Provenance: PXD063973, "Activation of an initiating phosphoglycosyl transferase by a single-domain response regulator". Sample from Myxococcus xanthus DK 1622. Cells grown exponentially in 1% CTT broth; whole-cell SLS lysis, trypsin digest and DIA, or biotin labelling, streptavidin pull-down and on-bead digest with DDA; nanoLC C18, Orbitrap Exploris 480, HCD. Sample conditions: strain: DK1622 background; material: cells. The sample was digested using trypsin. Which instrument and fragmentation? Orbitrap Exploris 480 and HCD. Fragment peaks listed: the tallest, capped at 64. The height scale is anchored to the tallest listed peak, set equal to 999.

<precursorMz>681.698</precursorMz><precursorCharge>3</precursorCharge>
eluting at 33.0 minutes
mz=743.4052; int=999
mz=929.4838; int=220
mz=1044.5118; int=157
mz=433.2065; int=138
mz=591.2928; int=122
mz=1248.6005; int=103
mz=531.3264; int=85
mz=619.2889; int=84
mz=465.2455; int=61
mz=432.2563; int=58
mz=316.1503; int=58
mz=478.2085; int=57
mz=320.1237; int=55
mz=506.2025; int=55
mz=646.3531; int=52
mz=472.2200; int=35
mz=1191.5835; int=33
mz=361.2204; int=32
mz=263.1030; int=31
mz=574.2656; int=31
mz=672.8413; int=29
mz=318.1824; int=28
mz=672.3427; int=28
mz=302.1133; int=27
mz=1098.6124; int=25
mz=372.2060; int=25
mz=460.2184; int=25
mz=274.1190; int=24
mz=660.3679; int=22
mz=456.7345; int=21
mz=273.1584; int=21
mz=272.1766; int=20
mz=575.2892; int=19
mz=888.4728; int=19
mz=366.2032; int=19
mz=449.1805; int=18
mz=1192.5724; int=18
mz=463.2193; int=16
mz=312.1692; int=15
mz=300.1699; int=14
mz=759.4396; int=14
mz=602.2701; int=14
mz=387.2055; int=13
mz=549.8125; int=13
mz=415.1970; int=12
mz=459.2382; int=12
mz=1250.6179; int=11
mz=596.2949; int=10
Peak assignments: 660.3679 = y6 | 759.4396 = y7 | 888.4728 = y8 | 1098.6124 = y10 | 549.8125 = y10^2 | 263.1030 = b2 | 433.2065 = b4 | 415.1970 = b4-18 | 472.2200 = b5-18
Match: FDVAGGTPVTPIEVSGEVLR (very likely, 90%)
Source protein: Chaperone protein HscA homolog (hscA, Q1D2G2); Residues whose order the peaks leave open: F1-D2, V3-A4, G5-T10, P11-I12, S15-R20
Likely co-fragmented peptide: IGFDWPDVASVR (2+), giving 318.1824 = b3 | 361.2204 = y3 | 432.2563 = y4 | 531.3264 = y5 | 619.2889 = b5 | 646.3531 = y6 | 743.4052 = y7 | 929.4838 = y8 | 1044.5118 = y9 | 1191.5835 = y10 | 1248.6005 = y11